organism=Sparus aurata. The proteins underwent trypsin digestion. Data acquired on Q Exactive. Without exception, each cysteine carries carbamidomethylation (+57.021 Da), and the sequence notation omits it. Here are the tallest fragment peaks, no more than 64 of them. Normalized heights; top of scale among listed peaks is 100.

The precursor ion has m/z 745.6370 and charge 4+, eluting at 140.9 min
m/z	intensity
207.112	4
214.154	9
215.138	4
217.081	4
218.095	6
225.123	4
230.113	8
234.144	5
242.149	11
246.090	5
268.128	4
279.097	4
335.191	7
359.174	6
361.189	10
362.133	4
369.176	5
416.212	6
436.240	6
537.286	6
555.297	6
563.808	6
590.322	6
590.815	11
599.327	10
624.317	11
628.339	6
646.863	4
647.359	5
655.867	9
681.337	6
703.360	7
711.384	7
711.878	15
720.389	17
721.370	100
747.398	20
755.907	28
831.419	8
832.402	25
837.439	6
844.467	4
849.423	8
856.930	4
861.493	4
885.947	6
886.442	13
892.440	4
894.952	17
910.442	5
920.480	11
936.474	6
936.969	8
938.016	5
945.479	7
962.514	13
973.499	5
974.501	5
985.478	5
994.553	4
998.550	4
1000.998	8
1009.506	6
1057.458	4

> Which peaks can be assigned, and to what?
| m/z | ion |
|---|---|
| 721.370 | y7+ |
| 755.907 | b14++ |
| 832.402 | y8-NH3+ |
| 747.398 | b14-NH3++ |
| 894.952 | b16++ |
| 720.389 | b13++ |
| 711.878 | b13-NH3++ |
| 962.514 | y9+ |
| 886.442 | b16-NH3++ |
| 590.815 | b11-NH3++ |
| 624.317 | y6+ |
| 242.149 | b2+ |
| 361.189 | y7++ |
| 599.327 | b11++ |
| 655.867 | b12++ |
| 214.154 | a2+ |
| 849.423 | y8+ |
| 936.969 | b17-NH3++ |
| 230.113 | internal TQ |
| 831.419 | y8-H2O+ |
| 1000.998 | b18-NH3++ |
| 945.479 | b17++ |
| 711.384 | b13-H2O++ |
| 703.360 | y7-H2O+ |
| 335.191 | y3+ |
| 436.240 | y4+ |
| 537.286 | y5+ |
| 885.947 | b16-H2O++ |
| 563.808 | b10++ |
| 936.474 | b17-H2O++ |
| 416.212 | y8-H2O++ |
| 555.297 | b10-NH3++ |
| 1009.506 | b18++ |
| 590.322 | b11-H2O++ |
| 837.439 | b15++ |
| 234.144 | y2+ |
| 647.359 | b12-NH3++ |
| 217.081 | internal DT |
| 279.097 | internal YD |
| 225.123 | b2-NH3+ |
| 646.863 | b12-H2O++ |
| 844.467 | b8-NH3+ |
| 861.493 | b8+ |
| 998.550 | b9+ |

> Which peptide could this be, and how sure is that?
QIAAHNILHQAIEAYDTQLQPSTTTSK, probability 99%

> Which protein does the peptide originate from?
Envoplakin-like (LOC115575925, A0A671U1Y1), residues 156 to 182.

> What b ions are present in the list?
b2, b8, b9, b10, b11, b12, b13, b14, b15, b16, b17 and b18.

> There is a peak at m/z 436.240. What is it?
m/z 436.240 is assigned as y4+, that is, the last 4 residues (TTSK), charge 1+.